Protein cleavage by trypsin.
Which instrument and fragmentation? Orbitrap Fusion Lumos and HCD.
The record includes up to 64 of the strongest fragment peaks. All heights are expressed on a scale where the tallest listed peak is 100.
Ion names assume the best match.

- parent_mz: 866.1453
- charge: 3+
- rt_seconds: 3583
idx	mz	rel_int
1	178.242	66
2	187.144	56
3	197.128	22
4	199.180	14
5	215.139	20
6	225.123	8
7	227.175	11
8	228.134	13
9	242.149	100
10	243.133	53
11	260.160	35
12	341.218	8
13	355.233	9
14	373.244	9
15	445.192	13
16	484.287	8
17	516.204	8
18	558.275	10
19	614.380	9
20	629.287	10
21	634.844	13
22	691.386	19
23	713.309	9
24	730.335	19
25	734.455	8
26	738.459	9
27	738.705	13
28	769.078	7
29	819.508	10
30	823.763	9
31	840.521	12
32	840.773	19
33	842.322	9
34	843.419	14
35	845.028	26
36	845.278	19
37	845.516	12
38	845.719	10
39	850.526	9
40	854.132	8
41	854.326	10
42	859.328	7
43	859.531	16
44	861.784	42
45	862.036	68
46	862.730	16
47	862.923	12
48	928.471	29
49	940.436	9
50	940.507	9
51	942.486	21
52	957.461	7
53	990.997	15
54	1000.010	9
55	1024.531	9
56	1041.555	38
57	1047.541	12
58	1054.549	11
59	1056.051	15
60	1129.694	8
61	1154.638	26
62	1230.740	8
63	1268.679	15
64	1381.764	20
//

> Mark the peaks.
y2 +QI at 260.160 | y3 +L at 373.244 | b2 +TI at 215.139 | b4 +DD at 445.192 | b5 +L at 558.275 | b8 +KNQ at 928.471 | b9 +I at 1041.555 | b10 +L at 1154.638 | b11 +N at 1268.679 | b11 2+ at 634.844 | b12 +L at 1381.764 | b12 2+ at 691.386 | b17 2+ at 942.486 | b19 2+ +NI at 1056.051 | y2-H2O at 242.149 | y2-NH3 at 243.133 | y3-H2O at 355.233 | b2-H2O at 197.128 | b9-NH3 at 1024.531 | b18-NH3 2+ at 990.997 | b19-NH3 2+ at 1047.541 | a2 at 187.144 | internal ILN at 341.218 | internal LKNQ at 484.287

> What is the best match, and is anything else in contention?
- TIDDLKNQILNLTTDNANILLQI, 0.99